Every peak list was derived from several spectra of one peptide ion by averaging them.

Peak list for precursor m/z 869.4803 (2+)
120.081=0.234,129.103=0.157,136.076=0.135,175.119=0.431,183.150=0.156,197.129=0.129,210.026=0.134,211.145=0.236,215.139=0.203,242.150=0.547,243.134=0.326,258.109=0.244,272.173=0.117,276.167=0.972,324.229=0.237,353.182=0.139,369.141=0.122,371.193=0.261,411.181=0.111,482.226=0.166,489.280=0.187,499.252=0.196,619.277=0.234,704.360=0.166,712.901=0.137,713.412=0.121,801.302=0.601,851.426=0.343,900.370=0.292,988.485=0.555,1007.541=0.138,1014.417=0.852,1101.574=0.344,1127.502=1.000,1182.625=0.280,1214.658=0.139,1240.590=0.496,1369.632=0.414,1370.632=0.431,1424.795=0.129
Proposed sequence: IEAPLLLHFAELDTR
Chance of being right: 99%
Could also be: -
Modified residues: none
Calculated monoisotopic mass: 1736.9461 Da
Peak assignments:
175.119,y1 +R
276.167,y2 +T
704.360,y6
851.426,y7 +F
988.485,y8 +H
1101.574,y9 +L
1214.658,y10 +L
1424.795,y12 +PL
712.901,y12^2
243.134,b2 +IE
215.139,a2
324.229,internal PLL
120.081,immonium F
713.412,y12^2+i

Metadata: Organism: Escherichia coli. The experiment used HCD for fragmentation.